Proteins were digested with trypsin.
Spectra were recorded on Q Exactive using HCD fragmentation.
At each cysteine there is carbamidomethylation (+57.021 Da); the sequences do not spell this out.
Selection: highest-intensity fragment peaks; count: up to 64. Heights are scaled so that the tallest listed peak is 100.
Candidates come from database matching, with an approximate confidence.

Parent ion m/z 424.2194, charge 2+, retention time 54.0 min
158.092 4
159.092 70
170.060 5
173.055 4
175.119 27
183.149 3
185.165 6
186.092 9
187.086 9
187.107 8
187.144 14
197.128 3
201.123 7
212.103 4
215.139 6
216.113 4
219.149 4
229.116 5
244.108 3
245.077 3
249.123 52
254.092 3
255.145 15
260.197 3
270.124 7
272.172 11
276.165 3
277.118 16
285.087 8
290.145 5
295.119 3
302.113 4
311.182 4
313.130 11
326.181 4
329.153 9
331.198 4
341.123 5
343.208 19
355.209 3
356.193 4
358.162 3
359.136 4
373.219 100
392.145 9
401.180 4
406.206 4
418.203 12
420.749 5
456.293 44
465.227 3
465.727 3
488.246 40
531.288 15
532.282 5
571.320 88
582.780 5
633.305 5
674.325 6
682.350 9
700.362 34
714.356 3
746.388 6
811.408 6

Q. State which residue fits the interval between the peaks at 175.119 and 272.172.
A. The residue matching the gap of 97.053 is proline (P), residue mass 97.053.

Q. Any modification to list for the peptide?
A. No modification to report.

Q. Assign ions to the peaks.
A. y1 +R at 175.12, y2 +P at 272.17, y3 +A at 343.21, y4 +I at 456.29, y5 +D at 571.32, y6 +E at 700.36, b2 +FE at 277.12, b3 +D at 392.15, y1-NH3 at 158.09, y2-NH3 at 255.15, y3-NH3 at 326.18, y6-H2O at 682.35, a2 at 249.12, DI-CO internal at 201.12, DI internal at 229.12, ED internal at 245.08, EDI internal at 358.16

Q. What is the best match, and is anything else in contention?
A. FEDIAPR
ID confidence: almost certain, 99%
Also possible: none